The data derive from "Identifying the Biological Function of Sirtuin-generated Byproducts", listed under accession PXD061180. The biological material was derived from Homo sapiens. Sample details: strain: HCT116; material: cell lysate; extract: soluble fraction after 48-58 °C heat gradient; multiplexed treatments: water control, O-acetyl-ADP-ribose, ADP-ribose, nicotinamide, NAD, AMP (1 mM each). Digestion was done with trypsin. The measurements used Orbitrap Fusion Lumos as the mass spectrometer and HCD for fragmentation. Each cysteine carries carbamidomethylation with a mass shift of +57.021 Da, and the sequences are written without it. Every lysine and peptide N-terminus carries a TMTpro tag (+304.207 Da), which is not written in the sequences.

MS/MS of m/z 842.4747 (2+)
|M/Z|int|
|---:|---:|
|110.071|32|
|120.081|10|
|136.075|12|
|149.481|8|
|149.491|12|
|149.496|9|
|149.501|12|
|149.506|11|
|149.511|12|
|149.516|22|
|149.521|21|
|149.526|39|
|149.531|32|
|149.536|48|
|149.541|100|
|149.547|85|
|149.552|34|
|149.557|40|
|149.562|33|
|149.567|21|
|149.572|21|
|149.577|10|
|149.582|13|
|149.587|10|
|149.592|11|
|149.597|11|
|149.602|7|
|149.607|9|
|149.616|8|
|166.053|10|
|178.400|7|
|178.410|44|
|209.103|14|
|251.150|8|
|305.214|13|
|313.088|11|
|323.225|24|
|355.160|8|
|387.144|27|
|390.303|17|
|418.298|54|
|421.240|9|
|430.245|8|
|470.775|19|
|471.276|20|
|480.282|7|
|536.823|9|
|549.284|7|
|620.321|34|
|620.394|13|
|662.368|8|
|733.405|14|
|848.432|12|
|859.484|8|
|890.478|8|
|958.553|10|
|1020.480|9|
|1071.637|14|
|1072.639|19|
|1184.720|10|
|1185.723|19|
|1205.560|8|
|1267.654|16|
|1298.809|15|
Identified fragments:
  387.144 y3
  418.298 b1
  859.484 b5
  958.553 b6
  1071.637 b7
  1184.720 b8
  390.303 a1
  110.071 imm(H)
  305.214 tag ion
Ranked matches: {"IPEQSVLLLHAC": 0.65}
Measured neutral mass: 1682.935 Da